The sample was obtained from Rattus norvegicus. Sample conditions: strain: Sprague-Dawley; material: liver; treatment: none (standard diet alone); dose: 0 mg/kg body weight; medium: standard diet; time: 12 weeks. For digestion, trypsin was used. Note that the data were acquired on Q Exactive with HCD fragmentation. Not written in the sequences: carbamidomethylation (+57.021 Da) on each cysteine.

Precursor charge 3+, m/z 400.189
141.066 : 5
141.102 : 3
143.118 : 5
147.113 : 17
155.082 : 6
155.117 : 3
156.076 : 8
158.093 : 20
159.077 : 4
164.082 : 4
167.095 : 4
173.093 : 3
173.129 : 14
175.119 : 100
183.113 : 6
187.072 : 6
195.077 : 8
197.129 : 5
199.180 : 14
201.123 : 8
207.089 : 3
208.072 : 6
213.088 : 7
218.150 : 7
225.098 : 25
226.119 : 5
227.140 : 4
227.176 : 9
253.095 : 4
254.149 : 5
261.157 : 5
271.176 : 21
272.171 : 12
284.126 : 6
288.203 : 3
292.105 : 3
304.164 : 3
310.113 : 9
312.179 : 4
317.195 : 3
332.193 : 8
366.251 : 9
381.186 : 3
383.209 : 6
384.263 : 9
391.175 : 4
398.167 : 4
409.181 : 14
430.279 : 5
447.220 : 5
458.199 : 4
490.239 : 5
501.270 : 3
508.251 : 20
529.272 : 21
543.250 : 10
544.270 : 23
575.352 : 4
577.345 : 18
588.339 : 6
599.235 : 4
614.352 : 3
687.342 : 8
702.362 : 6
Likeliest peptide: N[+0.9840]HGVVM[+15.9949]PDANK, 99%
Mods: deamidation on N1 and oxidation on M6; Elemental formula: C49H79N15O18S; Intensity explained: 26%; Bonds covered: 9 of 10; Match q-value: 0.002; From protein: Methylmalonate-semialdehyde/malonate-semialdehyde dehydrogenase [acylating], mitochondrial (Aldh6a1, Q02253); Protein positions: 288-298; Protein's organism: Rattus norvegicus; Observed mass: 1197.545 Da; Stretches of unproven order: N1-H2
Ions assigned: 225.098: a2; 544.270: y5; 508.251: b5; 147.113: y1; 409.181: b4; 310.113: b3; 332.193: y3; 284.126: PDA internal; 447.220: y4; 261.157: y2; 490.239: b5-H2O; 391.175: b4-H2O; 253.095: b2; 398.167: PDAN internal; 292.105: b3-H2O; 381.186: a4